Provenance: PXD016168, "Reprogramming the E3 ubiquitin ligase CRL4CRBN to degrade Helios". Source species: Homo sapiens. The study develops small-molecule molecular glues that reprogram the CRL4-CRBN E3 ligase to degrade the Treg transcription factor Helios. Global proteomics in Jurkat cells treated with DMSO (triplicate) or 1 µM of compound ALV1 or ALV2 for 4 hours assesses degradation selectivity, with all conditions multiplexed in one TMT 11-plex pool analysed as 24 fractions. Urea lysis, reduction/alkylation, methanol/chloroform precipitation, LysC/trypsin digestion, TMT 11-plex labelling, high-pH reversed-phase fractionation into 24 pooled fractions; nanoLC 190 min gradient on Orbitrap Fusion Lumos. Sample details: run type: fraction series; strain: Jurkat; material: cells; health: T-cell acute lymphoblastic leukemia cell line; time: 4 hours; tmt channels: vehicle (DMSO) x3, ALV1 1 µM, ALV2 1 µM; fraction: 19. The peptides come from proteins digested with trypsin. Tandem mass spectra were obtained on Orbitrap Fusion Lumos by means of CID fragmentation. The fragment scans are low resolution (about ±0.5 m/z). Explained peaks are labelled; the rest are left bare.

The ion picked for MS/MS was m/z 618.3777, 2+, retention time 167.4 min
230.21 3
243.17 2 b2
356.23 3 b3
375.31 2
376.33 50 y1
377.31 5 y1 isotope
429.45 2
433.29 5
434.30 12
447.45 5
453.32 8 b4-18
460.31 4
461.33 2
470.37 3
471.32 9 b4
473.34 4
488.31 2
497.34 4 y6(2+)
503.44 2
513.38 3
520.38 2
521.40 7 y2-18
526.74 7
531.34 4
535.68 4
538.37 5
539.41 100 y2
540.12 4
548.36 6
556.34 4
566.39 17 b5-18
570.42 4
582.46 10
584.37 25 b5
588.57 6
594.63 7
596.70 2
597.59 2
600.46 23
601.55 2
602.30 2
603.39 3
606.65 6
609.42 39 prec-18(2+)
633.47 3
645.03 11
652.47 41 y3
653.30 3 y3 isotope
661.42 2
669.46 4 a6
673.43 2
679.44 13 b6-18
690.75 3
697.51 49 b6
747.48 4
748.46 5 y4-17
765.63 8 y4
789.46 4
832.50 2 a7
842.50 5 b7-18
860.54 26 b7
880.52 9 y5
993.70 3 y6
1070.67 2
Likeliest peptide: ELLDLLYK[TMT6plex]
Est. probability: 0.99
Close rivals: nothing close
Modifications: a TMT 6/10/11-plex tag on K8 | Mass error: +2.6 ppm | Residues whose order the peaks leave open: E1-L2